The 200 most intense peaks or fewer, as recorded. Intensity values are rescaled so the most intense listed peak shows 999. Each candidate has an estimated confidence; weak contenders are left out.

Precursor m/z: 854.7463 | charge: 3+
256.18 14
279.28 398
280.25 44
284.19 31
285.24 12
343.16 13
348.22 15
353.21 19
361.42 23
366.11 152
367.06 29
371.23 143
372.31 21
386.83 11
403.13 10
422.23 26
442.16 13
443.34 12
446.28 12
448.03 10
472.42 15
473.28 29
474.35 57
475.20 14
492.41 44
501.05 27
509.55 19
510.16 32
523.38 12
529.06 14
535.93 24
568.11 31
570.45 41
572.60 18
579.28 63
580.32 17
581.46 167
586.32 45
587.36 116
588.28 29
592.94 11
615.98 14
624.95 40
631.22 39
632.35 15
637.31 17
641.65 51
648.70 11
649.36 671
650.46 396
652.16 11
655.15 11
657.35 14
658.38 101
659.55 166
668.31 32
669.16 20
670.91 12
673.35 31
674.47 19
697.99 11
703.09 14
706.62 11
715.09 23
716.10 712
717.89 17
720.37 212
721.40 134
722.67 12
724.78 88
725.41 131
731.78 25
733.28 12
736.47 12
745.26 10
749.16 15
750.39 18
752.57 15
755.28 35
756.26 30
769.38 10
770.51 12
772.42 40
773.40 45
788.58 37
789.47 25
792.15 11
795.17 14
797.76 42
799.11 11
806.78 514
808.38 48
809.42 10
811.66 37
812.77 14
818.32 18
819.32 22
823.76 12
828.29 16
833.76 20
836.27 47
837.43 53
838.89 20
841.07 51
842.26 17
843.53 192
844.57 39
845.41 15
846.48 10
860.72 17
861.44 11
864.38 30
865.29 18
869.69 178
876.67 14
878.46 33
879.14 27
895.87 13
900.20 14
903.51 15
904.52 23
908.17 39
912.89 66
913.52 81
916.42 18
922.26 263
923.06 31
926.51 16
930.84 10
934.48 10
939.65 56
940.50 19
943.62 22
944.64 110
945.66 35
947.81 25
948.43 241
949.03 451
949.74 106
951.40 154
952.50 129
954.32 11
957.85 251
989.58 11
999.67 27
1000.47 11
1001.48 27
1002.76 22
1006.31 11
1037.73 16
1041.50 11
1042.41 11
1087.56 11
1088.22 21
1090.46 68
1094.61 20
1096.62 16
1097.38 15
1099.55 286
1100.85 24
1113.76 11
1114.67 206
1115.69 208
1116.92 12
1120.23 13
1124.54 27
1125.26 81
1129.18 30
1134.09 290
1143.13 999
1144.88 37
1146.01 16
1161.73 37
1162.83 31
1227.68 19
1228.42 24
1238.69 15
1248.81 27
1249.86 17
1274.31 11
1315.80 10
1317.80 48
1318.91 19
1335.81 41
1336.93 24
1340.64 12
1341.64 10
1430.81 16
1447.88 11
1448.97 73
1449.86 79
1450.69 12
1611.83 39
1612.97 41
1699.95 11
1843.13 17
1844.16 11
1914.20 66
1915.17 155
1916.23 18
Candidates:
1) [TMT6plex]-MIIANATGC[Carbamidomethyl]SSIYSGSAPWSPY (prob. 99%)
Precursor error: +1.5 ppm; Cleavages seen: 19 of 21; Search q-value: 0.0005; Measured neutral mass: 2561.217 Da
Fragment matches:
y(2) 279.28
b(1) 361.42
y(3) 366.11
y(3) 13C 367.06
b(2) 474.35
b(2) 13C 475.20
b(9)^2 581.46
b(3) 587.36
b(3) 13C 588.28
y(5)-18 631.22
y(5)-18 13C 632.35
y(5) 649.36
b(4) 658.38
b(11)-18^2 659.55
b(12)-18^2 716.10
y(6) 720.37
b(12)^2 724.78
b(5) 772.42
b(13)^2 806.78
b(6) 843.53
b(6) 13C 844.57
y(8) 864.38
y(8) 13C 865.29
b(15)-18^2 869.69
b(15)^2 878.46
b(16)^2 922.26
b(7) 944.64
b(7) 13C 945.66
b(17)-18^2 948.43
y(9) 951.40
b(17)^2 957.85
b(8) 1001.48
y(10) 1114.67
b(9) 1161.73
b(9) 13C 1162.83
b(10) 1248.81
b(10) 13C 1249.86
b(11) 1335.81
b(11) 13C 1336.93
b(12) 1448.97
b(12) 13C 1449.86
b(13) 1611.83
b(13) 13C 1612.97

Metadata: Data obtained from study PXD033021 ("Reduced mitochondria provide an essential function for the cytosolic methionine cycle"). Derived from Paratrimastix pyriformis. Conditions of this sample: material: cells; tmt channels: differential centrifugation subcellular fractions (LOPIT). For digestion, trypsin was used. For these measurements the instrument was Orbitrap Fusion and fragmentation was done by CID. The fragment scans are low resolution (about ±0.5 m/z).